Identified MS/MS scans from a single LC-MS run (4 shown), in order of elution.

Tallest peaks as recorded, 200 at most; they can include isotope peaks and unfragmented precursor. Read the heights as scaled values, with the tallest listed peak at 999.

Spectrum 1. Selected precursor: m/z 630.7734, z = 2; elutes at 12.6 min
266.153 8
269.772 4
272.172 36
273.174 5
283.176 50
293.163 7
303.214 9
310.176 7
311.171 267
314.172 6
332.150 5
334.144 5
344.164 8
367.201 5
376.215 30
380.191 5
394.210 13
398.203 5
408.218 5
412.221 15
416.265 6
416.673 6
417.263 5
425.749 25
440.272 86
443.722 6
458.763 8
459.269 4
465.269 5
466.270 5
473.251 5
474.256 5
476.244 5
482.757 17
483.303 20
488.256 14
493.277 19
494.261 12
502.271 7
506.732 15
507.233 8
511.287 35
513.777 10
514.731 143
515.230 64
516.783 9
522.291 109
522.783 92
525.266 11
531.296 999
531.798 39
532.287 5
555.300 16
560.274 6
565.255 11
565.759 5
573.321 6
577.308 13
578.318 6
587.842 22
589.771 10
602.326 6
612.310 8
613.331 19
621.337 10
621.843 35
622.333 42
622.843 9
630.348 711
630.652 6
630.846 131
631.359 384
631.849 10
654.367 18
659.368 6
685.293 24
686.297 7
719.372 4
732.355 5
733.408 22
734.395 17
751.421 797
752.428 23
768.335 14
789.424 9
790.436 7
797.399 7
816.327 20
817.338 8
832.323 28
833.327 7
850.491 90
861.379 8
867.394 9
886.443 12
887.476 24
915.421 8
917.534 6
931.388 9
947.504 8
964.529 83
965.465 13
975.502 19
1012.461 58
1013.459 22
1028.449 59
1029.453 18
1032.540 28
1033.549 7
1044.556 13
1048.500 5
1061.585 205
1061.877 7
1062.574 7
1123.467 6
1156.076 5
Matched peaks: 310.176 y2 | 334.144 y6-H2O²⁺ | 416.673 y7²⁺ | 514.731 y9²⁺ | 515.230 y9²⁺+i | 525.266 y5 | 565.255 y10²⁺ | 565.759 y10²⁺+i | 685.293 y6 | 686.297 y6+i | 768.335 y7-CH4SO | 832.323 y7 | 833.327 y7+i | 931.388 y8 | 1028.449 y9 | 1029.453 y9+i
Peptide candidates:
* MTPVM(ox)C(cam)GSAYK [fairly confident]
Source protein: Elongation factor G 1 (fusA1, Q1D9P5)
Location: 256-266
Precursor neutral mass: 1259.532 Da
Probable co-eluting peptide: SLPNVPVDHKR, 2+, precursor 631.35. Ions: 303.214 y2 | 412.221 b4 | 440.272 y3 | 511.287 b5 | 555.300 y4 | 654.367 y5 | 751.421 y6 | 850.491 y7 | 964.529 y8 | 1061.585 y9

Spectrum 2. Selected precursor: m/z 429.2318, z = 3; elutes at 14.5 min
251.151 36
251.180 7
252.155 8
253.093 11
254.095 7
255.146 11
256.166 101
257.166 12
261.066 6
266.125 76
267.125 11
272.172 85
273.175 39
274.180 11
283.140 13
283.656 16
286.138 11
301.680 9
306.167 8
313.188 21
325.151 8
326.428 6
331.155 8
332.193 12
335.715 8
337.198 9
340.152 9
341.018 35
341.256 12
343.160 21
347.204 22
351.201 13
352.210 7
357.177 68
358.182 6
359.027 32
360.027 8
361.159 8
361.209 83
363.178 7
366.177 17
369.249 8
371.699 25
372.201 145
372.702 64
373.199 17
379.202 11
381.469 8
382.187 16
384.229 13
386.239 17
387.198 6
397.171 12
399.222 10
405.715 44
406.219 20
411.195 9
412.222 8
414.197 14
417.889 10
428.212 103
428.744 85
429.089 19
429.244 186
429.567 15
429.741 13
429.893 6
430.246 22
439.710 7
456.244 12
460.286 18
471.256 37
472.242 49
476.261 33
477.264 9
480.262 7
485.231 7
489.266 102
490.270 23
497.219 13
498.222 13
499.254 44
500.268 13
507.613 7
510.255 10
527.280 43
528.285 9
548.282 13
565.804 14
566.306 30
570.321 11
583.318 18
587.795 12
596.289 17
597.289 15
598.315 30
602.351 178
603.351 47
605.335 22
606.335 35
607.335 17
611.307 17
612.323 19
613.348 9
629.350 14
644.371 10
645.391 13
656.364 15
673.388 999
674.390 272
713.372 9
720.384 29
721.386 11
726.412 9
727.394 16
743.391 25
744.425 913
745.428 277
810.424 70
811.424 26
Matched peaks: 266.125 b2 | 267.125 b2+i | 283.656 y5²⁺ | 332.193 y3 | 363.178 b3 | 405.715 y7²⁺ | 406.219 y7²⁺+i | 412.222 y4-NH3 | 476.261 b4 | 477.264 b4+i | 566.306 y5 | 713.372 y6 | 720.384 b6 | 721.386 b6+i | 810.424 y7 | 811.424 y7+i
Peptide candidates:
* HQPLPFHPNAK [fairly confident]
Source protein: Thioredoxin (BHS09_15600, A0AAE6KWU0)
Location: 323-333
Precursor neutral mass: 1284.674 Da
Probable co-eluting peptide: IAALQDVK, 2+, precursor 429.26. Ions: 256.166 b3 | 361.209 y3 | 369.249 b4 | 489.266 y4 | 602.351 y5 | 673.388 y6 | 744.425 y7

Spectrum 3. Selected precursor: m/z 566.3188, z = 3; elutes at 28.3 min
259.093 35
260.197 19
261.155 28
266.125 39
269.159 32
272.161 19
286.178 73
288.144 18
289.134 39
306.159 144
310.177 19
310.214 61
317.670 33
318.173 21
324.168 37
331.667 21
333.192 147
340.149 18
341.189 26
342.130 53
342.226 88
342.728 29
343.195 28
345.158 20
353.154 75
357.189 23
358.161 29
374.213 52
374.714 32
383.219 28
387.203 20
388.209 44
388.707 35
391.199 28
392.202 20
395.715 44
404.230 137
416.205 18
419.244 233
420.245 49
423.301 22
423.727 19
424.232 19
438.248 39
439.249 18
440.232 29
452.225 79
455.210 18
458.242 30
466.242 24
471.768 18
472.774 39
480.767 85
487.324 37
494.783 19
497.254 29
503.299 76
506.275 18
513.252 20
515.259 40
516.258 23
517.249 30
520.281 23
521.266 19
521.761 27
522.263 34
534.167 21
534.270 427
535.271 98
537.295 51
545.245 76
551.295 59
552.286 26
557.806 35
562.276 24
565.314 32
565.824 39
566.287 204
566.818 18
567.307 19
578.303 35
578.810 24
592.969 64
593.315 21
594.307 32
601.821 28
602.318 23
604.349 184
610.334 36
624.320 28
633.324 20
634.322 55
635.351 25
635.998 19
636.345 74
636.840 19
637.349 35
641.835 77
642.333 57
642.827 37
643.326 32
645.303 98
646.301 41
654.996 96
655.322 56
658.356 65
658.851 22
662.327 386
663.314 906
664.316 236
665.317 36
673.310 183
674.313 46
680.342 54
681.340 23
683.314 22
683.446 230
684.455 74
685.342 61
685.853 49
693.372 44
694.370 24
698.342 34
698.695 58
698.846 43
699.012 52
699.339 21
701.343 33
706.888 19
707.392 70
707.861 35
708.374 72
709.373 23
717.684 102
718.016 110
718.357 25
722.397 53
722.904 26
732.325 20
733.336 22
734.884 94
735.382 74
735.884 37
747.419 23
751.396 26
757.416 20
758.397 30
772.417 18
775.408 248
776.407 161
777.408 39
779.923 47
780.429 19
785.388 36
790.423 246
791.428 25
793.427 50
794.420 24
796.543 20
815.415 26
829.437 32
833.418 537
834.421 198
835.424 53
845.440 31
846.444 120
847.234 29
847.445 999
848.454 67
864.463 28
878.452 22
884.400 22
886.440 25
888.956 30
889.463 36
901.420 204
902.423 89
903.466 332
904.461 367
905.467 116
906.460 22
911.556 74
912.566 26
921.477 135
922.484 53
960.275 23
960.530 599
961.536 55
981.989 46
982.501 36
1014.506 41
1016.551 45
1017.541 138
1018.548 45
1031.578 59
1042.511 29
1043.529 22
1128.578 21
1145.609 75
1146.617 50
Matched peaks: 261.155 y3 | 342.226 y7²⁺ | 342.728 y7²⁺+i | 416.205 b4 | 487.324 y5 | 545.245 b5 | 673.310 b6 | 674.313 b6+i | 683.446 y7 | 684.455 y7+i | 884.400 b8-NH3 | 901.420 b8 | 902.423 b8+i | 911.556 y9 | 912.566 y9+i | 1014.506 b9
Peptide candidates:
* RMAGEQIDIPVIIGGK [fairly confident]
Precursor neutral mass: 1695.935 Da
Probable co-eluting peptide: EVVSHQLAGIEDLMR, 3+, precursor 566.29. Ions: 306.159 y2 | 419.244 y3 | 534.270 y4 | 663.314 y5 | 833.418 y7 | 864.463 b8 | 904.461 y8 | 921.477 b9 | 1017.541 y9

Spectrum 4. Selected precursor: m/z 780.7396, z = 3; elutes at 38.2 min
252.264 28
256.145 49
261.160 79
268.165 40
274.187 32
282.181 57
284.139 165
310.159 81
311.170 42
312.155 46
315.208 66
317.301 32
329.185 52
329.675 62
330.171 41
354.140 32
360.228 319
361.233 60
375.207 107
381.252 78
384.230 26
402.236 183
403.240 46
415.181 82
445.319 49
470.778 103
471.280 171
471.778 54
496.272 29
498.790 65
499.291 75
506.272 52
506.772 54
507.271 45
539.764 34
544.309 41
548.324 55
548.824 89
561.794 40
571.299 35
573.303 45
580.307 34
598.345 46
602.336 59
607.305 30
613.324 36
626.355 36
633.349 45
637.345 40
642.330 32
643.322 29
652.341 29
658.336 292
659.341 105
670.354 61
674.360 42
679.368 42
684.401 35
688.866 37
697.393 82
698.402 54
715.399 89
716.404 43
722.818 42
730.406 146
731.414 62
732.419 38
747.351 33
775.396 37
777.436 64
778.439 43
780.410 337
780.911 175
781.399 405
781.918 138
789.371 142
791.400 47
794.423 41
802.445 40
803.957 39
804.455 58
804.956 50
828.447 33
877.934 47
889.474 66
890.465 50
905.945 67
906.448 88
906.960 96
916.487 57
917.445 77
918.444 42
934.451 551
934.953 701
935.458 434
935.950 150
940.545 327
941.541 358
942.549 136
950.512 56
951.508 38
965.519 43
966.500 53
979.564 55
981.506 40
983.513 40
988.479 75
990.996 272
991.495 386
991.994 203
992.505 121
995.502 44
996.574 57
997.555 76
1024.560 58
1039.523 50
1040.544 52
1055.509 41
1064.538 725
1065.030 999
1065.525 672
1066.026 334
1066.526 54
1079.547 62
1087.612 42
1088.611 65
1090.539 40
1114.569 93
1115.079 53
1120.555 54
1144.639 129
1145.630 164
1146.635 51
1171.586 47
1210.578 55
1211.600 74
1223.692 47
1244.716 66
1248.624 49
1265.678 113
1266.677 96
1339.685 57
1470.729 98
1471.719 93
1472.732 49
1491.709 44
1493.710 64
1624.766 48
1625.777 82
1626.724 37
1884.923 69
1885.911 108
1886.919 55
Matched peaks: 329.675 y5²⁺ | 360.228 b3 | 361.233 b3+i | 375.207 y3 | 415.181 internal MPW | 626.355 b11²⁺ | 658.336 y5 | 659.341 y5+i | 789.371 y6 | 890.465 b16²⁺ | 905.945 y15²⁺ | 906.448 y15²⁺+i | 917.445 y7 | 918.444 y7+i | 934.451 y16²⁺ | 934.953 y16²⁺+i | 935.458 y16²⁺+2i | 983.513 b17²⁺ | 988.479 y8 | 990.996 y17²⁺ | 991.495 y17²⁺+i | 991.994 y17²⁺+2i | 1055.509 y18-H2O²⁺ | 1064.538 y18²⁺ | 1065.030 y18²⁺+i | 1065.525 y18²⁺+2i | 1066.026 y18²⁺+3i | 1491.709 y13
Peptide candidates:
* LVFLGYRPFGTTAQMPWMPK [confident]
Source protein: Glutamate--cysteine ligase (HNV28_36620, A0A7Y4MVK9)
Location: 136-155
Precursor neutral mass: 2339.197 Da
Probable co-eluting peptide: VLAGSSTVPIAVVGFPLGASLPSAK, 3+, precursor 780.12. Ions: 402.236 y4 | 715.399 b8 | 730.406 y8 | 940.545 y10 | 996.574 b11 | 1087.612 y11 | 1144.639 y12

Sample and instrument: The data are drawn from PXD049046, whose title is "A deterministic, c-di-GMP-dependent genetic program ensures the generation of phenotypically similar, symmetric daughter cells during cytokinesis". Sample origin: Myxococcus xanthus. Cells with biotin 100 µM and cephalexin 35 µg/ml for 4 h; RIPA lysis, streptavidin bead enrichment, on-bead trypsin digest, C18 desalting; nanoLC C18 40 min gradient, Orbitrap Exploris 480, data-dependent acquisition. The sample: material: cells; treatment: biotin 100 µM and cephalexin 35 µg/ml; time: 4 h; medium: 1% CTT liquid medium; extract: streptavidin enrichment of biotinylated proteins, on-bead tryptic digest. The digest was prepared with trypsin. Precursors were fragmented using HCD; instrument: Orbitrap Exploris 480.